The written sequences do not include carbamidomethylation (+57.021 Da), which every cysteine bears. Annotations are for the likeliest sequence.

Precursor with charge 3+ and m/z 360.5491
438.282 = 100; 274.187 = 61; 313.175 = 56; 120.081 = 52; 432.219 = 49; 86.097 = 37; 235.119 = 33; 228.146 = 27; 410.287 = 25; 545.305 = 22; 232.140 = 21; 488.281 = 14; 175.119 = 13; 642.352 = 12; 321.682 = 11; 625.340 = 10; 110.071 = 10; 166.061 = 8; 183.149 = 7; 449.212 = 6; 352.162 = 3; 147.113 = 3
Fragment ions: y1 +R at 175.119 | y2 +G at 232.140 | y4 +AE at 432.219 | y5 +L at 545.305 | y6 +P at 642.352 | y6^2 at 321.682 | b2 +RA at 228.146 | b4 +PL at 438.282 | a4 at 410.287 | imm. L/I at 86.097
Sequence: RAPLPLAEGR
Estimated probability: 99%
Also possible: nothing close
Mass error: +0.7 ppm; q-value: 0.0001; Species: Pseudomonas putida; Precursor neutral mass: 1078.625 Da

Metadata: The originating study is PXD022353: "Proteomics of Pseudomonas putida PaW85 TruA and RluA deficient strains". Sample: Pseudomonas putida KT2440. Proteolytic enzyme: trypsin. MS instrument: LTQ Orbitrap XL.